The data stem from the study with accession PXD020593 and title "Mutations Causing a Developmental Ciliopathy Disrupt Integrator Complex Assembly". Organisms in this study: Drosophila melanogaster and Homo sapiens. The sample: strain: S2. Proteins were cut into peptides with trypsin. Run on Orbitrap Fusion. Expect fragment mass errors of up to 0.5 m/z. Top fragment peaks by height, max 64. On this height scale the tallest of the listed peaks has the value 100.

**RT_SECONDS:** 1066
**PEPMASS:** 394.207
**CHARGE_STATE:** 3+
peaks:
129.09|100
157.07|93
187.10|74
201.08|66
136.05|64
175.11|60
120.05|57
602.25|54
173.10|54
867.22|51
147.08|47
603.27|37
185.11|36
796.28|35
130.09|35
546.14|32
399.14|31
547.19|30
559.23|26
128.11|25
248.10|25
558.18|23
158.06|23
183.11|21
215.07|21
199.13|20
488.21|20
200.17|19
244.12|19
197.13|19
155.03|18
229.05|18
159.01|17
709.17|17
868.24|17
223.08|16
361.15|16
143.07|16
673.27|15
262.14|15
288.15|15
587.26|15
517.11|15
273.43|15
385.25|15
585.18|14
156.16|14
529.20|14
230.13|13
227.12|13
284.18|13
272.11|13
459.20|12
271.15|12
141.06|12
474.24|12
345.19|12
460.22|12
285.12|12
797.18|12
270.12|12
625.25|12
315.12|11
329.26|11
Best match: VTIASYFHSR, 0.99
Mods: none
Calculated mass: 1179.6037 Da
Explained intensity: 38%
Backbone bonds with an ion: 7 of 9
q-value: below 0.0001
Residues whose order the peaks leave open: V1-T2, S5-Y6
Annotation:
* 120.05 = imm. F
* 136.05 = imm. Y
* 157.07 = y1-18
* 173.10 = a2
* 175.11 = y1
* 201.08 = b2
* 244.12 = y2-18
* 262.14 = y2
* 385.25 = b4
* 399.14 = y3
* 529.20 = y4-17
* 546.14 = y4
* 796.28 = y6
* 797.18 = y6+i
* 867.22 = y7
* 868.24 = y7+i